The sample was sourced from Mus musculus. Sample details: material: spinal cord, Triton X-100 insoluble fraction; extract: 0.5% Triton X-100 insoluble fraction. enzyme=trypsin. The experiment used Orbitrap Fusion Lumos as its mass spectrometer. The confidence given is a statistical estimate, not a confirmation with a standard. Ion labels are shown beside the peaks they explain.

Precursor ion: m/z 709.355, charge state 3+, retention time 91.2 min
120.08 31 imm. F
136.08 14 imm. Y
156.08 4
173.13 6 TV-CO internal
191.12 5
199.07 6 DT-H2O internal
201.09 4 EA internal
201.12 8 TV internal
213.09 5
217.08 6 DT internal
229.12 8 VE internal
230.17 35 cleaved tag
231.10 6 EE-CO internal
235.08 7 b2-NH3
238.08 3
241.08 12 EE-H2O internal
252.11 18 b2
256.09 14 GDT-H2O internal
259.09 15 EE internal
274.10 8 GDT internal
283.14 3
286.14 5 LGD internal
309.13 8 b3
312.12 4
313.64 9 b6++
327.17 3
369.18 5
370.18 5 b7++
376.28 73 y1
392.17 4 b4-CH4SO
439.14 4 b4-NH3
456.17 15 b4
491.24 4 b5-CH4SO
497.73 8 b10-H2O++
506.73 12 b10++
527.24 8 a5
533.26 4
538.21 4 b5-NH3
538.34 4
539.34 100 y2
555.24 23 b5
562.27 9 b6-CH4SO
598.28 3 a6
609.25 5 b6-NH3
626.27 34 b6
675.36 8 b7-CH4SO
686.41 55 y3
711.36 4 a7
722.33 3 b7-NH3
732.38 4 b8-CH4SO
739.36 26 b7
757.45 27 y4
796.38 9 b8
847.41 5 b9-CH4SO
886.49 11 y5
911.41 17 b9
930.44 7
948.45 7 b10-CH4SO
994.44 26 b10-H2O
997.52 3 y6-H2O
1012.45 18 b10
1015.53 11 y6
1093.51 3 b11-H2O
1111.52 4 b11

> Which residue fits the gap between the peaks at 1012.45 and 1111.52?
The peaks are 99.07 apart, matching valine (V) with residue mass 99.07.

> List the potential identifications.
NHGM[+15.9949]VALGDTVEEAFYK[+229.1629]
Certainty: very strong
Other contenders: none close